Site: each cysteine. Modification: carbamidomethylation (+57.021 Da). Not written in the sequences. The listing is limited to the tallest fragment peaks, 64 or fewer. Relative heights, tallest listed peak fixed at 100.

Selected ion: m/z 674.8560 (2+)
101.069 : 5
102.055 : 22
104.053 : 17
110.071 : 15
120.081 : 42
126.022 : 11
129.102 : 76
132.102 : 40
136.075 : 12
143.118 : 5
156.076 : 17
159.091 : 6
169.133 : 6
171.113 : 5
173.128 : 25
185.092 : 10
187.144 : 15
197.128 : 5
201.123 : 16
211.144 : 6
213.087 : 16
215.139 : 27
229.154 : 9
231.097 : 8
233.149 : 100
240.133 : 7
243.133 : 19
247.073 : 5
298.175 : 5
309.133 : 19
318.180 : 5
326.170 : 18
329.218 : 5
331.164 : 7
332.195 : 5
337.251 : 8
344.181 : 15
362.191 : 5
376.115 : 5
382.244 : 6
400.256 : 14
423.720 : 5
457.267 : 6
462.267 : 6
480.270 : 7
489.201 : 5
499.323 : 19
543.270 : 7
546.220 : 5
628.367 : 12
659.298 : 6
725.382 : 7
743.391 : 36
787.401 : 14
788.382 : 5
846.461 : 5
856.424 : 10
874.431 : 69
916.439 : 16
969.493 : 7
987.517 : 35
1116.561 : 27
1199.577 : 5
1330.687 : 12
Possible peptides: {"SLKAVEDMLETL": "99%"}
Modifications: none; Chemical formula: C58H101N13O21S; Calculated mass: 1347.6956 Da; Mass error: +1.4 ppm; Intensity explained: 59%; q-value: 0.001; Stretches of unproven order: S1-L2
Fragment matches: [(102.055, "immonium E"), (104.053, "immonium M"), (132.102, "y1"), (143.118, "internal-AV-CO"), (171.113, "internal-AV"), (173.128, "a2"), (201.123, "b2"), (213.087, "internal-ET-H2O"), (215.139, "y2-H2O"), (231.097, "internal-ET"), (233.149, "y2"), (243.133, "internal-LE"), (247.073, "internal-DM"), (329.218, "b3"), (344.181, "y3-H2O"), (362.191, "y3"), (376.115, "internal-EDM"), (382.244, "b4-H2O"), (400.256, "b4"), (457.267, "y4-H2O"), (489.201, "internal-EDML"), (499.323, "b5"), (628.367, "b6"), (725.382, "b7-H2O"), (743.391, "b7"), (856.424, "b8-H2O"), (874.431, "b8"), (987.517, "b9"), (1116.561, "b10")]

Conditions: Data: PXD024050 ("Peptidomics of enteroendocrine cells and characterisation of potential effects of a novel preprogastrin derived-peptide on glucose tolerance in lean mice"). The sample derives from Mus musculus. These are peptides measured without any protease digest. Instrument | Q Exactive.